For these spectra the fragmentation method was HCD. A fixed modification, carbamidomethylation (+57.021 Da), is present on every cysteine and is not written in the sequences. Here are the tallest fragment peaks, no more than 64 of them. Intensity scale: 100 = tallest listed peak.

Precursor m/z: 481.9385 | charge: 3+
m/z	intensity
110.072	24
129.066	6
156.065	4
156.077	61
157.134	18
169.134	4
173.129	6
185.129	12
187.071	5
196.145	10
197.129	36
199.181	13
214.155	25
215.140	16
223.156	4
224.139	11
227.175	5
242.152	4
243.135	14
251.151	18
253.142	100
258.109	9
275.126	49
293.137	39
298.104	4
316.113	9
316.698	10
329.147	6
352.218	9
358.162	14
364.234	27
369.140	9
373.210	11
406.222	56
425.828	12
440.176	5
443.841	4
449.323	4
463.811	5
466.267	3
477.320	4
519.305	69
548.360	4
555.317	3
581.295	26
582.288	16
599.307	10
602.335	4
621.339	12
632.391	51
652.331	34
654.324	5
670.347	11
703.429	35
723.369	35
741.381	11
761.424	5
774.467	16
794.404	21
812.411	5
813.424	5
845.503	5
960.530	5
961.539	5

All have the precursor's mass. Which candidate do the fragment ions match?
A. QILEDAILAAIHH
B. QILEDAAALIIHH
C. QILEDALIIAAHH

B
The b and y ion matches total 9 for A, 16 for B and 8 for C.

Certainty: 0.99
Annotated peaks: 156.077 (y1 +H); 293.137 (y2 +H); 406.222 (y3 +I); 519.305 (y4 +I); 632.391 (y5 +L); 316.698 (y5++); 703.429 (y6 +A); 352.218 (y6++); 774.467 (y7 +A); 845.503 (y8 +A); 960.530 (y9 +D); 242.152 (b2 +QI); 599.307 (b5 +LED); 670.347 (b6 +A); 741.381 (b7 +A); 812.411 (b8 +A); 275.126 (y2-H2O); 224.139 (b2-H2O); 466.267 (b4-H2O); 581.295 (b5-H2O); 652.331 (b6-H2O); 723.369 (b7-H2O); 794.404 (b8-H2O); 214.155 (a2); 157.134 (int AL-CO); 185.129 (int AL); 187.071 (int DA); 199.181 (int IL-CO); 215.140 (int LE-CO); 223.156 (int IH-CO); 227.175 (int IL); 243.135 (int LE); 251.151 (int IH); 258.109 (int DAA); 298.104 (int EDA-H2O); 316.113 (int EDA); 329.147 (int DAAA); 358.162 (int LED); 364.234 (int IIH); 477.320 (int LIIH); 110.072 (imm(H)); 961.539 (y9 13C)